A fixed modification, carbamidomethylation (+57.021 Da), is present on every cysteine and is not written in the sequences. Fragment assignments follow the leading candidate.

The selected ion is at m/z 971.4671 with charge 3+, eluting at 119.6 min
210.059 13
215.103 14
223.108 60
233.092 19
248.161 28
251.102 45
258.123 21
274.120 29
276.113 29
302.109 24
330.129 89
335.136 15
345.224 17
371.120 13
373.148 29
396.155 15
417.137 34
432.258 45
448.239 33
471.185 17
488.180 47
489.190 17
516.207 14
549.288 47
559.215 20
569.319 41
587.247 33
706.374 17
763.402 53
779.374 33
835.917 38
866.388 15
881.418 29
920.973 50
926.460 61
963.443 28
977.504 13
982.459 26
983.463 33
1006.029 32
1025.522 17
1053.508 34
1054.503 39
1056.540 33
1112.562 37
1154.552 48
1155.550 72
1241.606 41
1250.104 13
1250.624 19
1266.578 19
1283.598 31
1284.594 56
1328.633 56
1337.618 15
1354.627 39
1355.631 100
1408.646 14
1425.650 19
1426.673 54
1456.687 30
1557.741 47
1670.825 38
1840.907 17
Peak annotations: 345.224 y3 +GIR, 432.258 y4 +S, 569.319 y5 +H, 706.374 y6 +H, 763.402 y7 +G, 926.460 y8 +Y, 1025.522 y9 +V, 1112.562 y10 +S, 1241.606 y11 +E, 1328.633 y12 +S, 1557.741 y14 +TQ, 779.374 y14++, 1670.825 y15 +L, 835.917 y15++, 1840.907 y17 +GI, 920.973 y17++, 977.504 y18++ +L, 1006.029 y19++ +G, 1056.540 y20++ +T, 1250.104 y24++, 251.102 b2 +YS, 471.185 b4 +YG, 1355.631 b13, 1456.687 b14 +T, 1284.594 b24++, 233.092 b2-H2O, 396.155 b3-H2O, 1337.618 b13-H2O, 223.108 a2, 335.136 YGN internal
Putative peptide: YSYGNTDTGLGILTQSESVYGHHSGIR (high)
Mods: none; Monoisotopic mass: 2911.3737 Da; Cleavages seen: 20 of 26; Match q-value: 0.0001; Protein: Uncharacterized protein (C18B2.3, Q18074); Order taken from the database: Y1-S2, N5-D7, G11-I12, G25-R27

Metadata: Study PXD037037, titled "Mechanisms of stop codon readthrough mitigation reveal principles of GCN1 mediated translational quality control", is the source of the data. Organisms in this study: Caenorhabditis elegans and Homo sapiens. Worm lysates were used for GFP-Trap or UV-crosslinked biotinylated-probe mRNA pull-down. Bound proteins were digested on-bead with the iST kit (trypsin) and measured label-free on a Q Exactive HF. Enzyme: trypsin. Fragmentation: HCD; instrument: Q Exactive HF.